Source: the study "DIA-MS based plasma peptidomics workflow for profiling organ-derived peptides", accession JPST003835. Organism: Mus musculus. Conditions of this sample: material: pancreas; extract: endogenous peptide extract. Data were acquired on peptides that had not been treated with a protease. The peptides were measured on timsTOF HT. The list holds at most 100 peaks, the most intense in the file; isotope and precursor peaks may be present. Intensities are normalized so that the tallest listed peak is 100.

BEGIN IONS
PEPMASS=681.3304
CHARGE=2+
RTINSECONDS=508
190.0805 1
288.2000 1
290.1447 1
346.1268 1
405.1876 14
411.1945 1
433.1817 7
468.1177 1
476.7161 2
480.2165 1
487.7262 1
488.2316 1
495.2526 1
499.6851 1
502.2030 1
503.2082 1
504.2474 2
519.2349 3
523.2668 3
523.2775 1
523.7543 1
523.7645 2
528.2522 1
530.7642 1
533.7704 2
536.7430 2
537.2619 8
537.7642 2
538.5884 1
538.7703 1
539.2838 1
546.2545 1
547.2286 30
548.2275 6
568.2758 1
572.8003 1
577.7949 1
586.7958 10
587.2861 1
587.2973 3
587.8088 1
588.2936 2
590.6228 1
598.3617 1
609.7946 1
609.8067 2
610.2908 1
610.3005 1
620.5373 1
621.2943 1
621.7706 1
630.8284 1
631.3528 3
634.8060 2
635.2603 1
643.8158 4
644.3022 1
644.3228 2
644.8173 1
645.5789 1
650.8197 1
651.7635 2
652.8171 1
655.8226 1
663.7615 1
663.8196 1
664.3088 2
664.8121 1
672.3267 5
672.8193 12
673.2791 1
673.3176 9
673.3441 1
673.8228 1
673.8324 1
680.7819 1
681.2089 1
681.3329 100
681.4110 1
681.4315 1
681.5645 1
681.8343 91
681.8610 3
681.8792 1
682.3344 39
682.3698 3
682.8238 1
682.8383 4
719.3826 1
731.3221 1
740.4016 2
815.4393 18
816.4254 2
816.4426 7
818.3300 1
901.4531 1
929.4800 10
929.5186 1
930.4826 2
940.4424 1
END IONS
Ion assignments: 190.0805 y2, 405.1876 a4, 433.1817 b4, 487.7262 b9++, 488.2316 b9++ iso1, 519.2349 a5, 528.2522 b10-H2O++, 533.7704 y10++, 537.2619 b10++, 537.7642 b10++ iso1, 547.2286 b5, 548.2275 b5 iso1, 568.2758 y11-H2O++, 577.7949 b11-H2O++, 586.7958 b11++, 587.2973 b11++ iso1, 631.3528 y6, 634.8060 b12-H2O++, 643.8158 b12++, 644.3228 b12++ iso1, 672.3267 prec-H2O++, 672.8193 prec-NH3++, 673.3176 prec-NH3++ iso1, 673.8228 prec-NH3++ iso2, 681.3329 prec++, 731.3221 b7, 815.4393 y8, 816.4426 y8 iso1, 818.3300 b8, 929.4800 y9, 930.4826 y9 iso1
Rank 1: [Gln->pyro-Glu]-QPSHNPSSRVVNG (99%)
PTMs: cyclisation to pyroglutamate on the N-terminus; Calculated monoisotopic mass: 1360.6484 Da; Error: -1.6 ppm; Explained intensity: 55%; Bond coverage: 9 of 12; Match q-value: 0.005; Measured neutral mass: 1360.646 Da; Residues the ladder does not order: Q1-S3, P6-S7